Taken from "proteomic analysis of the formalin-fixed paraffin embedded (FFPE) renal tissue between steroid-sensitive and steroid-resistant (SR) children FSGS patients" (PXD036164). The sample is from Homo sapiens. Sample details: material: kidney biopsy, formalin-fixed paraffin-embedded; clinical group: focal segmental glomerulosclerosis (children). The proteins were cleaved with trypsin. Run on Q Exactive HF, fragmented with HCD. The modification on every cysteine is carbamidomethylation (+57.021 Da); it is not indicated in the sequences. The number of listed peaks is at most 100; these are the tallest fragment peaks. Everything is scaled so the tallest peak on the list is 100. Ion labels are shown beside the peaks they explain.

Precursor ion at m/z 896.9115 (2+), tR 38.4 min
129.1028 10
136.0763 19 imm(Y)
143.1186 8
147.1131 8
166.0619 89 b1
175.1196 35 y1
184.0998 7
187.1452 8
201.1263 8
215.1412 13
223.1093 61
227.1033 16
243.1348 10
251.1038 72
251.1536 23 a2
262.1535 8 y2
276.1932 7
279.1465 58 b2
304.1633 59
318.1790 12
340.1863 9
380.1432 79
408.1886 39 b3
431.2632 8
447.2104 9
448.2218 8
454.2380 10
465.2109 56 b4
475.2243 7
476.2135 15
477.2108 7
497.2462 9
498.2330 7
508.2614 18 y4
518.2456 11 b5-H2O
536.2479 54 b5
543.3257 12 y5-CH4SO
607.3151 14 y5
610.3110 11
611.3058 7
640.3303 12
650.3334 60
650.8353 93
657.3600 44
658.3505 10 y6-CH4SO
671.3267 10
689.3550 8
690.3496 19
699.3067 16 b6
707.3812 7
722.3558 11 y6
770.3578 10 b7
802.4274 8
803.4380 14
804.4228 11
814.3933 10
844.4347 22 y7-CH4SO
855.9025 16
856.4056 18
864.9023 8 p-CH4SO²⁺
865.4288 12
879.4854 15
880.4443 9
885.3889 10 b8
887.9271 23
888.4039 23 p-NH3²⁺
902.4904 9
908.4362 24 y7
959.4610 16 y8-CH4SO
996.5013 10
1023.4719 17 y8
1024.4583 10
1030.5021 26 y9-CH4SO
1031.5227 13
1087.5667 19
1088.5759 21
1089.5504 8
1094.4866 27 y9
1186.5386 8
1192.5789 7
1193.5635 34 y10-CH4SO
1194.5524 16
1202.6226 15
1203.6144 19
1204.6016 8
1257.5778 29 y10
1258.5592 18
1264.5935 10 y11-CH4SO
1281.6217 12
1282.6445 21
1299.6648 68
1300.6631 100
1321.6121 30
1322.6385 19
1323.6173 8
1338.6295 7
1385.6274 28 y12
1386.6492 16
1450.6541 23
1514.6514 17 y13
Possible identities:
1. (+27.99)-HLEGAYADWDVVM(+15.99)SR [high]
Modified residues: formylation on the N-terminus and oxidation on M13; Calculated mass: 1791.7886 Da; Backbone bonds with an ion: 13 of 14; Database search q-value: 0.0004; Protein: Gamma-butyrobetaine dioxygenase (BBOX1, O75936); Position in protein: 361-375; Organism: Homo sapiens; Observed mass: 1791.808 Da